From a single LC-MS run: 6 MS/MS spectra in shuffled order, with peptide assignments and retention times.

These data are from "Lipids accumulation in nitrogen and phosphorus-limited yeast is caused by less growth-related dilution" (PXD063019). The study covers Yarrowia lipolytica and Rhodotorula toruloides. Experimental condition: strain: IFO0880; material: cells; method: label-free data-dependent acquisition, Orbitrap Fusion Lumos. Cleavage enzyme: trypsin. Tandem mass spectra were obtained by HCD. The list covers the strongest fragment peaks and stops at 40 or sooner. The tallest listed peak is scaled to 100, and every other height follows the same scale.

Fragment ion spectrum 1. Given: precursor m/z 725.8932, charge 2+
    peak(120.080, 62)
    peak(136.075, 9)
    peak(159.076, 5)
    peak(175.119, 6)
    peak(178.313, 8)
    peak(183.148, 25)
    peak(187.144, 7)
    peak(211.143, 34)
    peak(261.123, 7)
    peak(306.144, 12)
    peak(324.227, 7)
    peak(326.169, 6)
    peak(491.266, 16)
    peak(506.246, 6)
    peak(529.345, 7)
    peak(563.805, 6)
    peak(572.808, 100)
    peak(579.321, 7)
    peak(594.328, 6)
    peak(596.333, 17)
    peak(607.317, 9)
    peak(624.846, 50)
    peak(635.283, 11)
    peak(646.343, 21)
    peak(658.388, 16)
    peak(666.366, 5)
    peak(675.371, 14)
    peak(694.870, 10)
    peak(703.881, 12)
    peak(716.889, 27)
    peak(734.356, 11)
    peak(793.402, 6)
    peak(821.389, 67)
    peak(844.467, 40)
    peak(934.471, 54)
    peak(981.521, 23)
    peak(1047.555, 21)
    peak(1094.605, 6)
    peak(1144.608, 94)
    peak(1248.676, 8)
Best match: TTGPLHWELLQR
Estimated confidence: near certain, 99%
Fragment ions: y10++ (624.846) | y6 (844.467) | precursor-H2O++ (716.889) | y7 (981.521) | y9++ (596.333) | y5 (658.388) | y7++ (491.266) | y11++ (675.371) | b6 (607.317) | y10 (1248.676) | a6 (579.321) | y4 (529.345) | y8 (1094.605) | y1 (175.119) | b7 (793.402) | y11-H2O++ (666.366)
Eluted at 71.3 min

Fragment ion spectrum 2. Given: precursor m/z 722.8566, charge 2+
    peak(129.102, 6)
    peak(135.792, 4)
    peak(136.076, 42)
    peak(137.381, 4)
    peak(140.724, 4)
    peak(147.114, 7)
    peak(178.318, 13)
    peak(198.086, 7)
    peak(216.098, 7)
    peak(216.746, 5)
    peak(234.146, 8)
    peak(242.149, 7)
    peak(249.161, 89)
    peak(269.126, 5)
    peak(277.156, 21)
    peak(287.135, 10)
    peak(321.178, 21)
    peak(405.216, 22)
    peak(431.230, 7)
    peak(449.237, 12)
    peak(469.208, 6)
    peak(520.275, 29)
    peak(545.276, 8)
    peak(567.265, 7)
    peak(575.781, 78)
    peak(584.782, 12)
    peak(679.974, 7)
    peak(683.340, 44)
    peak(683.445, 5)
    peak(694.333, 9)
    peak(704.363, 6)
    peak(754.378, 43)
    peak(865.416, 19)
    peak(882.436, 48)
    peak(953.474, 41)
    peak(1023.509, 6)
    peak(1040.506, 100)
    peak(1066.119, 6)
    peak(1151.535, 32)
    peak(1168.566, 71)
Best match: YIQSAQAYAQSSK
Estimated confidence: near certain, 99%
Fragment ions: y10 (1040.506) | a2 (249.161) | y11-H2O++ (575.781) | y11 (1168.566) | y8 (882.436) | y6 (683.340) | y7 (754.378) | imm(Y) (136.076) | y9 (953.474) | y11-NH3 (1151.535) | y5 (520.275) | b3 (405.216) | b2 (277.156) | y3 (321.178) | y8-NH3 (865.416) | y11++ (584.782) | y4 (449.237) | internal-QSA (287.135) | y2 (234.146) | b5-H2O (545.276) | internal-QS (216.098) | y1 (147.114) | y4-H2O (431.230) | internal-IQ (242.149) | y1-H2O (129.102) | internal-QSA-H2O (269.126)
Eluted at 28.0 min

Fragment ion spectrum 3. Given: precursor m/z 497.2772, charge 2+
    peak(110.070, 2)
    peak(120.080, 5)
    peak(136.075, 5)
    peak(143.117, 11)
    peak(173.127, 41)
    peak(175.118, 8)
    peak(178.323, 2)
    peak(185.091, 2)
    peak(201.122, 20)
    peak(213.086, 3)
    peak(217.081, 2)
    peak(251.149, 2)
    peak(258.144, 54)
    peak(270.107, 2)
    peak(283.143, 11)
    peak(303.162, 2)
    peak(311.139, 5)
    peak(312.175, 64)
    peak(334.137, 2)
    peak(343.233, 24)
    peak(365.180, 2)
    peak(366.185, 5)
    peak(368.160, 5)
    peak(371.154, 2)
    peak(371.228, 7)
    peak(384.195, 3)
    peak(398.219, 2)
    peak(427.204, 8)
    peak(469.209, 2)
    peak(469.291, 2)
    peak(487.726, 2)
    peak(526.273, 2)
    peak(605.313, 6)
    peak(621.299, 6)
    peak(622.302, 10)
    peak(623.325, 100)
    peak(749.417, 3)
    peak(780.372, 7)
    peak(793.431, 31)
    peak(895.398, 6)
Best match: SIGIPVDHR
Estimated confidence: near certain, 99%
Fragment ions: y5 (623.325) | y2 (312.175) | b3 (258.144) | a2 (173.127) | y7 (793.431) | a4 (343.233) | b2 (201.122) | y3 (427.204) | y1 (175.118) | b4 (371.228) | y5-H2O (605.313) | y4 (526.273) | imm(H) (110.070) | y5-H2O++ (303.162)
Eluted at 57.7 min

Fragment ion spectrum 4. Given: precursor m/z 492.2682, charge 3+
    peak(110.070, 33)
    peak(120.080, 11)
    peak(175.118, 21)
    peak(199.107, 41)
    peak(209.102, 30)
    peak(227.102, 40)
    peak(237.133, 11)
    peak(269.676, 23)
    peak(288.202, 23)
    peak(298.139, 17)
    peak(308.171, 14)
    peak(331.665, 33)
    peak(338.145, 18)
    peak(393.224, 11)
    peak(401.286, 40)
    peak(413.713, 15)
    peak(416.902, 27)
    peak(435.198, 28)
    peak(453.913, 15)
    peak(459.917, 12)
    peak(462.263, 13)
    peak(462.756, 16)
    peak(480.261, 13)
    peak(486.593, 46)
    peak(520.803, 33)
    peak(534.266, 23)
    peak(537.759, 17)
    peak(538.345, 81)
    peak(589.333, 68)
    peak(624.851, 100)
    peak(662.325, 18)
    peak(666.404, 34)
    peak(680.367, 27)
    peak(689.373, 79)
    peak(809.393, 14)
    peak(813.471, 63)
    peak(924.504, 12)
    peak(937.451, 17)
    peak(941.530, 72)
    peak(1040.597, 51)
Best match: PEAHVQFQHILR
Estimated confidence: near certain, 99%
Fragment ions: y10++ (624.851) | y4 (538.345) | y11++ (689.373) | y7 (941.530) | y9++ (589.333) | y6 (813.471) | y8 (1040.597) | precursor-NH3+++ (486.593) | a2 (199.107) | b2 (227.102) | y3 (401.286) | y5 (666.404) | b6++ (331.665) | imm(H) (110.070) | y8++ (520.803) | internal-AH (209.102) | b4 (435.198) | y11-H2O++ (680.367) | y10+++ (416.902) | b5 (534.266) | y4++ (269.676) | y2 (288.202) | y1 (175.118) | b6 (662.325) | internal-EAH (338.145) | b8 (937.451) | b9++ (537.759) | b3 (298.139) | y7-NH3++ (462.756) | internal-AHV (308.171) | b7 (809.393) | y11+++ (459.917) | y7-NH3 (924.504) | y9+++ (393.224) | internal-HV (237.133) | imm(F) (120.080)
Eluted at 74.1 min

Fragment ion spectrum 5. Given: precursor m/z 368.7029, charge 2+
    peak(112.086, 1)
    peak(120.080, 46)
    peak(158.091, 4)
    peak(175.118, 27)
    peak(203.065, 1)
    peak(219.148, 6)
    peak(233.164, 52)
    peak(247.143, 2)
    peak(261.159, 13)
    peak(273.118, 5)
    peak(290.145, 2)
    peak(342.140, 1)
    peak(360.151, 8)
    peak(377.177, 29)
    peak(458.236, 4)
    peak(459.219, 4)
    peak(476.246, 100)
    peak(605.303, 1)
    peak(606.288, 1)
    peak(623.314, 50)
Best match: LFGGTNK
Estimated confidence: very likely, 95%
Fragment ions: b5 (476.246) | a2 (233.164) | y6 (623.314) | imm(F) (120.080) | b2 (261.159) | internal-GTN (273.118) | b5-H2O (458.236) | y5-NH3 (459.219) | y6-H2O (605.303) | y6-NH3 (606.288)
Eluted at 32.7 min

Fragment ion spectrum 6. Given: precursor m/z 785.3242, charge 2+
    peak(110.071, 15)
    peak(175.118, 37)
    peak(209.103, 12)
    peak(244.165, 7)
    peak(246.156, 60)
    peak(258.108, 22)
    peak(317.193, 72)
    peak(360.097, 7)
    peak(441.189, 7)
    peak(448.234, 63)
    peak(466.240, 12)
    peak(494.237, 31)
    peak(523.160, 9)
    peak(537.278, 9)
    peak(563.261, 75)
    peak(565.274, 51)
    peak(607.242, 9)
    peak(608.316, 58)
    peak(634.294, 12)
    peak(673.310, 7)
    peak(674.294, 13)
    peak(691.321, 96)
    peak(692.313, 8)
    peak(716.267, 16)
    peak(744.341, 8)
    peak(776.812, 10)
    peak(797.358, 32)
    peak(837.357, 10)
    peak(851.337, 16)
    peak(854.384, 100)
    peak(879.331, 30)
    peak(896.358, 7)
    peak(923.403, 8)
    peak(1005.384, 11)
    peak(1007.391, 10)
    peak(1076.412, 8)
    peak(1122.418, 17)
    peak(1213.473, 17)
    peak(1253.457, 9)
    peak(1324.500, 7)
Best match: ADAVHAC[Trioxidation]YQDMAAR
Estimated confidence: very likely, 90%
Fragment ions: y7 (854.384) | y6 (691.321) | y5 (563.261) | y3 (317.193) | y4 (448.234) | y2 (246.156) | b6 (565.274) | y1 (175.118) | b5 (494.237) | b8 (879.331) | b3 (258.108) | b10 (1122.418) | y10 (1213.473) | b7 (716.267) | a8 (851.337) | imm(H) (110.071) | y6-NH3 (674.294) | internal-HA (209.103) | a5 (466.240) | y8 (1005.384) | y7-NH3 (837.357) | b9 (1007.391) | precursor-NH3++ (776.812) | y10++ (607.242) | internal-HAC[Trioxidation]Y (523.160) | b11 (1253.457) | a6 (537.278) | y9 (1076.412) | y6-H2O (673.310) | internal-HAC[Trioxidation] (360.097) | b12 (1324.500)
Eluted at 36.6 min